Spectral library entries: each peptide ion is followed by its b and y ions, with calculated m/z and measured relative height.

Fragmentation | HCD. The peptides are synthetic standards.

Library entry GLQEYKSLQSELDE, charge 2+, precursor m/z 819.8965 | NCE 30
148.06;290 [y1] 171.11;260 [b2] 263.09;999 [y2]
299.17;370 [b3] 376.17;420 [y3] 428.21;280 [b4]
524.28;70 [b9^2] 524.76;70 [y9^2] 567.79;60 [b10^2]
591.28;240 [b5] 719.37;80 [b6] 806.40;180 [b7]
919.49;220 [b8] 1047.55;320 [b9] 1048.52;320 [y9]
1134.58;60 [b10] 1211.58;150 [y10] 1263.62;460 [b11]
1340.62;110 [y11] 1376.71;120 [b12]

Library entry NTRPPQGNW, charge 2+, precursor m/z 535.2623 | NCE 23
205.10;460 [y1] 216.10;180 [b2] 319.14;120 [y2]
347.69;20 [b6^2] 372.20;999 [b3] 376.16;140 [y3]
433.22;180 [b8^2] 469.25;40 [b4] 478.24;50 [y8^2]
601.27;20 [y5] 694.36;380 [b6] 698.33;959 [y6]
751.38;200 [b7] 854.43;370 [y7] 865.43;579 [b8]
955.47;30 [y8]

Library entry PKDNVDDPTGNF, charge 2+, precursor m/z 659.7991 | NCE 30
166.09;340 [y1] 226.15;180 [b2] 280.13;250 [y2]
337.15;130 [y3] 341.18;80 [b3] 392.68;50 [b7^2]
438.20;90 [y4] 441.20;70 [b8^2] 455.22;90 [b4]
491.73;100 [b9^2] 520.24;100 [b10^2] 535.25;619 [y5]
554.29;340 [b5] 577.26;290 [b11^2] 650.28;120 [y6]
669.32;380 [b6] 765.30;30 [y7] 784.35;999 [b7]
864.37;20 [y8] 881.40;40 [b8] 982.45;320 [b9]
1039.47;390 [b10] 1153.51;190 [b11] 1221.54;30 [y11]

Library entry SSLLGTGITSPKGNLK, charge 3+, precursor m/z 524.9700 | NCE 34
147.11;320 [y1] 175.07;210 [b2] 216.13;20 [y4^2]
260.20;80 [y2] 288.16;230 [b3] 328.71;40 [y6^2]
372.22;30 [y7^2] 374.24;20 [y3] 401.24;20 [b4]
422.75;110 [y8^2] 431.26;110 [y4] 479.29;90 [y9^2]
507.80;270 [y10^2] 558.32;210 [y11^2] 559.36;60 [y5]
571.82;20 [b12^2] 586.84;999 [y12^2] 643.38;519 [y13^2]
656.41;380 [y6] 699.92;80 [y14^2] 743.44;430 [y7]
844.49;749 [y8] 957.57;80 [y9] 1014.59;130 [y10]
1172.66;80 [y12]

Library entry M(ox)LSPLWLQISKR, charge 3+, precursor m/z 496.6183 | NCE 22
261.13;242 [b2] 316.20;45 [y5^2] 348.16;76 [b3]
372.74;136 [y6^2] 390.25;45 [y3] 465.78;121 [y7^2]
503.33;61 [y4] 522.32;30 [y8^2] 558.30;30 [b5]
570.85;500 [y9^2] 614.36;999 [y10^2] 631.39;91 [y5]
670.91;136 [y11^2]

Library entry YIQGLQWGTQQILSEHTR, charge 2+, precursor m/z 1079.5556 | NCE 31
175.12;131 [y1] 276.17;131 [y2] 277.15;171 [b2]
405.21;158 [b3] 413.23;329 [y3] 462.23;500 [b4]
542.27;184 [y4] 575.32;210 [b5] 629.30;565 [y5]
703.38;171 [b6] 728.37;53 [y12^2] 742.38;552 [y6]
848.94;39 [y14^2] 855.47;276 [y7] 877.45;53 [y15^2]
889.46;92 [b7] 941.48;210 [y16^2] 941.98;171 [b16^2]
983.53;210 [y8] 1111.59;197 [y9] 1212.63;197 [y10]
1269.65;999 [y11] 1455.73;526 [y12] 1583.79;197 [y13]
1753.90;26 [y15]

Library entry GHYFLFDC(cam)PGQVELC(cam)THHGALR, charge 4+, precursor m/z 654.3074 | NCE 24
175.12;25 [y1] 195.09;50 [b2] 358.15;50 [b3]
383.19;25 [b6^2] 416.26;37 [y4] 431.56;25 [y11^3]
440.70;100 [b7^2] 474.24;25 [y12^3] 476.23;25 [y8^2]
505.22;62 [b4] 520.72;37 [b8^2] 525.60;749 [y14^3]
532.77;75 [y9^2] 553.32;37 [y5] 569.24;25 [b9^2]
578.94;137 [y15^3] 597.30;275 [y10^2] 618.30;187 [b5]
646.83;475 [y11^2] 661.78;62 [b11^2] 666.31;25 [y17^3]
690.38;12 [y6] 710.86;150 [y12^2] 739.37;237 [y13^2]
765.37;137 [b6] 787.90;999 [y14^2] 791.43;12 [y7]
867.91;50 [y15^2] 880.40;200 [b7] 925.43;50 [y16^2]
951.46;25 [y8] 1040.43;237 [b8] 1064.54;25 [y9]
1322.56;12 [b11]

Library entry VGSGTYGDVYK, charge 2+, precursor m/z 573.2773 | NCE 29
147.11;140 [y1] 157.10;430 [b2] 244.13;150 [b3]
301.15;30 [b4] 310.18;190 [y2] 372.68;20 [y6^2]
402.20;30 [b5] 409.24;130 [y3] 423.21;60 [y7^2]
495.23;60 [y9^2] 523.74;30 [y10^2] 524.27;50 [y4]
565.26;20 [b6] 581.29;400 [y5] 737.31;40 [b8]
744.36;569 [y6] 836.38;10 [b9] 845.40;280 [y7]
902.43;430 [y8] 989.46;579 [y9] 1046.48;999 [y10]

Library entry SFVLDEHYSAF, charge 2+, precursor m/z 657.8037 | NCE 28
166.09;370 [y1] 235.11;999 [b2] 237.12;170 [y2]
334.18;410 [b3] 447.26;20 [b4] 487.22;20 [y4]
496.23;20 [b8^2] 539.75;10 [b9^2] 540.75;50 [y9^2]
614.29;10 [y10^2] 624.28;80 [y5] 753.32;90 [y6]
828.39;40 [b7] 868.35;300 [y7] 981.43;539 [y8]
991.45;60 [b8] 1078.48;130 [b9] 1080.50;440 [y9]
1149.52;90 [b10]

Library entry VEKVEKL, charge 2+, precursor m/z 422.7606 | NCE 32
132.10;287 [y1] 229.12;475 [b2] 260.20;475 [y2]
308.71;187 [y5^2] 357.21;662 [b3] 373.23;162 [y6^2]
389.24;362 [y3] 456.28;200 [b4] 488.31;400 [y4]
585.32;162 [b5] 616.40;999 [y5] 745.45;549 [y6]

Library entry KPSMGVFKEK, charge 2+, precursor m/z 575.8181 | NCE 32
147.11;295 [y1] 226.15;311 [b2] 276.16;197 [y2]
313.19;16 [b3] 404.25;131 [y3] 444.23;82 [b4]
463.24;33 [y8^2] 501.25;33 [b5] 502.77;197 [b9^2]
511.77;606 [y9^2] 551.32;180 [y4] 600.32;131 [b6]
707.41;229 [y6] 747.39;213 [b7] 838.45;164 [y7]
875.48;180 [b8] 925.48;475 [y8] 1004.52;229 [b9]
1022.53;999 [y9]

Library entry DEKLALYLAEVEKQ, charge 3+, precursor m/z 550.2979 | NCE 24
147.08;110 [y1] 245.08;40 [b2] 252.14;30 [y4^2]
275.17;180 [y2] 316.67;50 [y5^2] 335.69;40 [b6^2]
352.18;270 [y6^2] 373.17;30 [b3] 404.21;290 [y3]
408.73;190 [y7^2] 417.22;320 [b7^2] 473.77;609 [b8^2]
486.26;130 [b4] 490.26;60 [y8^2] 503.28;509 [y4]
509.28;340 [b9^2] 557.29;180 [b5] 573.81;140 [b10^2]
623.34;60 [b11^2] 632.33;639 [y5] 670.38;500 [b6]
687.86;40 [b12^2] 702.91;20 [y12^2] 703.36;789 [y6]
751.91;90 [b13^2] 816.45;180 [y7] 833.44;999 [b7]
946.52;270 [b8] 979.51;20 [y8] 1017.56;80 [b9]
1146.60;70 [b10] 1245.67;20 [b11] 1374.72;20 [b12]

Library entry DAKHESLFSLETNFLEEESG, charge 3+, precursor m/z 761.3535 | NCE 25
163.07;849 [y2] 187.07;80 [b2] 292.11;110 [y3]
391.20;60 [b7^2] 421.16;100 [y4] 464.73;130 [b8^2]
508.25;100 [b9^2] 550.20;80 [y5] 564.79;180 [b10^2]
629.31;360 [b11^2] 736.85;260 [b13^2] 810.39;669 [b14^2]
866.93;829 [b15^2] 928.45;80 [b8] 931.45;889 [b16^2]
995.97;889 [b17^2] 1060.49;999 [b18^2]

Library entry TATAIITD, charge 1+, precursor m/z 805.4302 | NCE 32
173.09;196 [b2] 235.09;93 [y2] 274.14;206 [b3]
345.18;999 [b4] 348.18;72 [y3] 458.26;608 [b5]
571.34;72 [b6]